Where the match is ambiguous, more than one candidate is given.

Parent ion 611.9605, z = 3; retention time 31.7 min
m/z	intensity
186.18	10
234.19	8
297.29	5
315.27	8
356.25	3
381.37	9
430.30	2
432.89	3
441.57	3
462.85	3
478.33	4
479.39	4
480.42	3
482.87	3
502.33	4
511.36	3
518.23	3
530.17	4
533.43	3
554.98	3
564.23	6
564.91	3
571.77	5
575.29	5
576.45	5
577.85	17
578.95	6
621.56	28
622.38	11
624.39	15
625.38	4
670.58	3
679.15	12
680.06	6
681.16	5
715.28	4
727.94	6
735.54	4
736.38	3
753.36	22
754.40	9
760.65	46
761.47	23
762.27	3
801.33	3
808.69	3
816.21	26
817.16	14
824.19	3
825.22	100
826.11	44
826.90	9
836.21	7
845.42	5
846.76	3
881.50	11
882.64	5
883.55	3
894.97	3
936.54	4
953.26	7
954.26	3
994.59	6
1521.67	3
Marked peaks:
y2	234.19
y3	381.37
y6	624.39
y7	753.36
y8	881.50
y8++	441.57
y9	994.59
y10++	577.85
y11++	621.56
y12++	679.15
y13++	760.65
y14++	825.22
b2	186.18
b3	315.27
b4	478.33
b5-H2O	575.29
y7 isotope	754.40
y8 isotope	882.64
Call: GKEYDSC[Carbamidomethyl]IKEGSVFSK - near certain
PTMs: carbamidomethylation on C7
Molecular formula: C79H124N20O28S
Intensity explained: 53%
Order not shown by the fragments: G1-K2, G11-V13, S15-K16

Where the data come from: The sample comes from Sus scrofa domesticus. The sample: strain: Pietrain; material: ejaculated spermatozoa; health: mature fertile; fraction: gel band 18; extract: SDS extraction, SDS-PAGE in-gel tryptic digest. Digestion protease: trypsin. Fragmentation was carried out by CID, with LTQ Orbitrap Velos as the instrument. Low-resolution MS/MS; allow 0.5 m/z on fragment masses.